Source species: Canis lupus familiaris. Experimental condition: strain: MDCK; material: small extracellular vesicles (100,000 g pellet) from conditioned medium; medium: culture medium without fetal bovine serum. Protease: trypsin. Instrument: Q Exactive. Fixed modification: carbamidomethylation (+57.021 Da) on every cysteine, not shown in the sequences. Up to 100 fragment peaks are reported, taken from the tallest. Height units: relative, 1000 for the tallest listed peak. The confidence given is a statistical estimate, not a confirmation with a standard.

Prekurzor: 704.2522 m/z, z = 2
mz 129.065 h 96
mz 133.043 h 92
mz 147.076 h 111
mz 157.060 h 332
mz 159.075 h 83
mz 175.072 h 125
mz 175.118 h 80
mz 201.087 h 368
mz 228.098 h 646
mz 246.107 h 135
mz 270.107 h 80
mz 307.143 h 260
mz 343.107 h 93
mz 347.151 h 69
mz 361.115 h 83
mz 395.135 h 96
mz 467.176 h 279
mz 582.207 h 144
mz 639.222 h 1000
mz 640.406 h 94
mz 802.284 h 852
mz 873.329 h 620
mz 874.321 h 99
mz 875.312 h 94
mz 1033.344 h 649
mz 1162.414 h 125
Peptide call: SSAECAYGDCCK
How sure: confident
PTMs: only the fixed ones | Calculated mass: 1406.4901 Da | Error: -0.2 ppm | Bonds covered: 9 of 11 | Source protein: ADAM metallopeptidase domain 9 (ADAM9, A0A8C0N948) | Residues: 470-481 | Protein's organism: Canis lupus | Precursor neutral mass: 1406.490 Da | Order not shown by the fragments: C11-K12
What each peak is:
imm. C(cam): 133.04
a(2): 147.08
b(2)-H2O: 157.06
int(SA): 159.08
b(2): 175.07
int(AE): 201.09
b(3)-H2O: 228.10
b(3): 246.11
y(2): 307.14
int(AEC-H2O): 343.11
int(AEC): 361.12
y(3): 467.18
y(4): 582.21
y(5): 639.22
y(6): 802.28
y(7): 873.33
y(8): 1033.34
y(9): 1162.41